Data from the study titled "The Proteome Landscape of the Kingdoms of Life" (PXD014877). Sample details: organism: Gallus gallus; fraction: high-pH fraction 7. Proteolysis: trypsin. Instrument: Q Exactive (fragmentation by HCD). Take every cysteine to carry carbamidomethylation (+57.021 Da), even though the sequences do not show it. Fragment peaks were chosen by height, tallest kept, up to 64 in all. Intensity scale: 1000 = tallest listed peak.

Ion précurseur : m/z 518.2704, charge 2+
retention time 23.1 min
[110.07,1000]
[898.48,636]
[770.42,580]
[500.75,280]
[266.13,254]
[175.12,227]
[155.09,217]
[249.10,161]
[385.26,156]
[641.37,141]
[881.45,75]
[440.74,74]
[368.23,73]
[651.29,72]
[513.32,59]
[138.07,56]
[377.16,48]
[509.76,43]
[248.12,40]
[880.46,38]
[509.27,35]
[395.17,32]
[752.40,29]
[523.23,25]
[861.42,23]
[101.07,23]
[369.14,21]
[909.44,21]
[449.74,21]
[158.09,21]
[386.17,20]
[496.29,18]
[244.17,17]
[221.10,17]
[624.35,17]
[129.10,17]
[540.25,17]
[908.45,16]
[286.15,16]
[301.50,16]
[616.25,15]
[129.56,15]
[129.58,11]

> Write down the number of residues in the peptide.
Residues: 8.

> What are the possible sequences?
HQEQQPLR - 0.99

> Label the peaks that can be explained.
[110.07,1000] [immonium H]
[898.48,636] [y7]
[770.42,580] [y6]
[500.75,280] [unknown]
[266.13,254] [b2]
[175.12,227] [y1]
[155.09,217] [unknown]
[249.10,161] [b2-NH3]
[385.26,156] [y3]
[641.37,141] [y5]
[881.45,75] [y7-NH3]
[440.74,74] [y7-H2O++]
[368.23,73] [y3-NH3]
[651.29,72] [b5]
[513.32,59] [y4]
[138.07,56] [unknown]
[377.16,48] [b3-H2O]
[509.76,43] [parent-NH3++]
[248.12,40] [b2-H2O]
[880.46,38] [y7-H2O]
[509.27,35] [parent-H2O++]
[395.17,32] [b3]
[752.40,29] [y6-H2O]
[523.23,25] [b4]
[861.42,23] [b7]
[101.07,23] [immonium Q]
[369.14,21] [unknown]
[909.44,21] [unknown]
[449.74,21] [y7++]
[158.09,21] [y1-NH3]
[386.17,20] [int(QEQ)]
[496.29,18] [y4-NH3]
[244.17,17] [unknown]
[221.10,17] [unknown]
[624.35,17] [y5-NH3]
[129.10,17] [unknown]
[540.25,17] [unknown]
[908.45,16] [unknown]
[286.15,16] [unknown]
[301.50,16] [unknown]
[616.25,15] [unknown]
[129.56,15] [unknown]
[129.58,11] [unknown]

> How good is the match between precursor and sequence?
Referenced to the computed m/z of 518.2701, the error is +0.5 ppm.

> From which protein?
Histone-arginine methyltransferase CARM1 (PRMT4, A0A2D3I4C6, Gallus gallus), residues 25 to 32.

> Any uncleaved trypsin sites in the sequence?
There are none.

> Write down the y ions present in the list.
y1, y3, y4, y5, y6 and y7.